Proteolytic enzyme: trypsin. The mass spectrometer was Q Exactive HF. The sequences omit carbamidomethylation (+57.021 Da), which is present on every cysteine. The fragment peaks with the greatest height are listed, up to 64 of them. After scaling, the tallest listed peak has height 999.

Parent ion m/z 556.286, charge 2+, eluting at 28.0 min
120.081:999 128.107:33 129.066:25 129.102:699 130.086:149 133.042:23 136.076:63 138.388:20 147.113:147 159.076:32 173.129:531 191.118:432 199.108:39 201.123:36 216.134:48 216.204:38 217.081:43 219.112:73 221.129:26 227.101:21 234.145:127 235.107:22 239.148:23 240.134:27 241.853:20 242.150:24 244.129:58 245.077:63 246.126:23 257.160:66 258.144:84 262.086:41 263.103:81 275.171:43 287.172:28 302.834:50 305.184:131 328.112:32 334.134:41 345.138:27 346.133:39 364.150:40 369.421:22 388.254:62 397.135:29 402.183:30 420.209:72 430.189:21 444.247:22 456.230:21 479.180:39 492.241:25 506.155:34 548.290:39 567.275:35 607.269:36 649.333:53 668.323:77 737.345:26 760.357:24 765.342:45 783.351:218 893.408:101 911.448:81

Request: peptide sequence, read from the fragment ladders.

Precursor at m/z 556.286 and 2+, hence neutral mass 1110.557 Da.

y series read C-terminus first; origin at water plus a proton (19.018):
y1 147.113: +128.095 = K
y2 234.145: +87.032 = S
y3 305.184: +71.039 = A
y4 420.209: +115.025 = D
y5 567.275: +147.066 = F
y6 668.323: +101.048 = T
y7 783.351: +115.028 = D
y8 911.448: +128.097 = K
From the final y ion to the whole peptide (MH+): 200.12 = possibly L/I + S, or T + V

b fragments, read from the N-terminus, starting with one proton (1.007):
b2 201.123: +200.116 = possibly L/I + S, or T + V
b4 444.247: +243.124 = possibly D + K, or R + S

Partial sequence: <200.116>KDTFDASK.

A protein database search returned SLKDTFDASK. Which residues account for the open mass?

The gap of 200.116 is SL, calculated 200.116.
Whole peptide: calculated 1110.556 Da, measured 1110.557.

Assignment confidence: confident, 99%
Annotated peaks:
  120.081 imm F
  129.102 y1-18
  130.086 y1-17
  147.113 y1
  159.076 internal AS
  173.129 a2
  201.123 b2
  216.134 y2-18
  217.081 internal DT
  234.145 y2
  235.107 internal FD-28
  244.129 internal KD
  263.103 internal FD
  287.172 y3-18
  305.184 y3
  364.150 internal DTF
  420.209 y4
  444.247 b4
  456.230 y8^2+
  479.180 internal DTFD
  567.275 y5
  668.323 y6
  765.342 y7-18
  783.351 y7
  911.448 y8